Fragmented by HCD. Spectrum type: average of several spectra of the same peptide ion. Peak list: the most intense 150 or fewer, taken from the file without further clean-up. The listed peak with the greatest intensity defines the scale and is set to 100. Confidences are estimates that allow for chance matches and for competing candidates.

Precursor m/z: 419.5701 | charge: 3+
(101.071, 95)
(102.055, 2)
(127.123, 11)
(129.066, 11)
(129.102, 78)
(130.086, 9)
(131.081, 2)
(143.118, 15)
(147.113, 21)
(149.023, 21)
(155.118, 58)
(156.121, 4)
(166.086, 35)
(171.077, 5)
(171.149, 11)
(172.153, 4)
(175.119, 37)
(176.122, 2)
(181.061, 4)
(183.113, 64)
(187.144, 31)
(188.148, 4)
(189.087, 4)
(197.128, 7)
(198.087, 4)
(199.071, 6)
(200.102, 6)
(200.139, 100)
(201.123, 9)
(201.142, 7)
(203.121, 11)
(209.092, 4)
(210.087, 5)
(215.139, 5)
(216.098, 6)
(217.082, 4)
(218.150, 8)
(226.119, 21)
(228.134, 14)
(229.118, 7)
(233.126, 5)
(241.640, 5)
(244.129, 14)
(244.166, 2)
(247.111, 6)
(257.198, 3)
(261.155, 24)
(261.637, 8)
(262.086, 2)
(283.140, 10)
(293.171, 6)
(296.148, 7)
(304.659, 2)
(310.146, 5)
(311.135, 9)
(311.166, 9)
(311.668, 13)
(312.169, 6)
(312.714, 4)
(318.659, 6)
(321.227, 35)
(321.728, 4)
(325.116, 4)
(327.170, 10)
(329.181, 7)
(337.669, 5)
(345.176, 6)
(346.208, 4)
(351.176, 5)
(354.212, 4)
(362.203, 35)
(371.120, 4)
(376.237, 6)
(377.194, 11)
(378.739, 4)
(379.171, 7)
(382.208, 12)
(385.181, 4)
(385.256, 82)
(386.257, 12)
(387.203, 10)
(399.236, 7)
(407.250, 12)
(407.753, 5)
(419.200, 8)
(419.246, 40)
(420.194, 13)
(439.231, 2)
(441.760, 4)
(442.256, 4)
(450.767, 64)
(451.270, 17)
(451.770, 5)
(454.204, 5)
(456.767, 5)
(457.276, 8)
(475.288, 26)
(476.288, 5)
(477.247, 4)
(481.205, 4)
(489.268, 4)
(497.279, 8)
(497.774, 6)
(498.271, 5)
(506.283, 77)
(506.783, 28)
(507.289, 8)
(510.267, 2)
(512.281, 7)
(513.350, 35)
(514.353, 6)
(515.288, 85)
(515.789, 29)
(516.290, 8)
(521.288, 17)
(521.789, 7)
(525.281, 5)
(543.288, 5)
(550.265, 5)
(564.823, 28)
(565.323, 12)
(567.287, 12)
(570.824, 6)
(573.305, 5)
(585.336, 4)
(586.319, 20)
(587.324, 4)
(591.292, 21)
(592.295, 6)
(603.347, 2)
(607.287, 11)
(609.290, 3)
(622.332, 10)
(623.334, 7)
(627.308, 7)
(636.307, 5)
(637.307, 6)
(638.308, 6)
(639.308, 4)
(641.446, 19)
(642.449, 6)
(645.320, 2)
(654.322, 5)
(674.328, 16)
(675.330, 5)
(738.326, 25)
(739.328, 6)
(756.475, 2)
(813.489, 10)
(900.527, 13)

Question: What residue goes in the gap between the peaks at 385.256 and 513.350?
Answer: That is a gap of 128.094, so it matches lysine (K) (residue mass 128.095).

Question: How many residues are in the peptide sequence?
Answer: It contains 11 residues.

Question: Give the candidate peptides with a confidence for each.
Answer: [+57.0215]-AVESGDKKPLR (confidence 99%)

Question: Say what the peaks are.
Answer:
200.139  a2
101.071  a1
515.288  y9^2+
385.256  y3
506.283  y9-18^2+
450.767  y8^2+
175.119  y1
321.227  y5^2+
513.350  y4
515.789  y9^2+ iso1
506.783  y9-18^2+ iso1
564.823  y10^2+
641.446  y5
451.270  y8^2+ iso1
228.134  b2
244.129  DK internal
900.527  y8
565.323  y10^2+ iso1
407.250  y7^2+
386.257  y3 iso1
129.066  b1
813.489  y7
201.123  VE-28 internal
516.290  y9^2+ iso2
507.289  y9-18^2+ iso2
229.118  VE internal
329.181  a3
201.142  a2 iso1
514.353  y4 iso1
642.449  y5 iso1
199.071  ES-18 internal
407.753  y7^2+ iso1
451.770  y8^2+ iso2
321.728  y5^2+ iso1
312.714  y5-17^2+
442.256  y8-17^2+
441.760  y8-18^2+
378.739  y6^2+
189.087  ES-28 internal
217.082  ES internal
257.198  KK internal
102.055  imm(E)
176.122  y1 iso1
756.475  y6

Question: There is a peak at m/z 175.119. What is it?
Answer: The ion observed at m/z 175.119 is y1. It represents the last residue (R), charge 1+.

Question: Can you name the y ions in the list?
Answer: y1, y3, y4, y5, y6, y7, y8, y9 and y10.